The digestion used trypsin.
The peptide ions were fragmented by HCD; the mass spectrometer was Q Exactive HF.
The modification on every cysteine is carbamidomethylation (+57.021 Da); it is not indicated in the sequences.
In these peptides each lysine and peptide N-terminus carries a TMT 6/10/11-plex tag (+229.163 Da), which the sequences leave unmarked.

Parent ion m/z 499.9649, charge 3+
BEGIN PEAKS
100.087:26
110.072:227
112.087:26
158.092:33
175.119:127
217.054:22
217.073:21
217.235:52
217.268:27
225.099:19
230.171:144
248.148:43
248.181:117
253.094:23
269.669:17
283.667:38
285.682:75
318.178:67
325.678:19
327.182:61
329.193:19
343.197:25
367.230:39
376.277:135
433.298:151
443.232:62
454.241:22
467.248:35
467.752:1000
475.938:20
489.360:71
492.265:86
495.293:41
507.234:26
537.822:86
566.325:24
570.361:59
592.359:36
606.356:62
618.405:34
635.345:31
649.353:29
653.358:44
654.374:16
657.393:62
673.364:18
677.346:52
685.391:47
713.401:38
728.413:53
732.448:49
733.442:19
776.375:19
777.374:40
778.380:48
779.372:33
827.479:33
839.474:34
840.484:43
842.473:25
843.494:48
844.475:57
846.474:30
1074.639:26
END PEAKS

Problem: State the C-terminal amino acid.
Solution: Lysine (K).

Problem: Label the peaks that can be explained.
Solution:
y1	376.277
y2	489.360
y3	618.405
y4	732.448
b1	367.230
b2	495.293
b2^2	248.148
b3	566.325
b3^2	283.667
b4	653.358
b4^2	327.182
b4-18	635.345
b4-18^2	318.178
imm(H)	110.072
whole tag	230.171

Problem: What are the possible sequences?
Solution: HQASINELK, probability 99%

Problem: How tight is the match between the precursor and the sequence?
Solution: m/z (calc) = 499.9645; error = +0.8 ppm.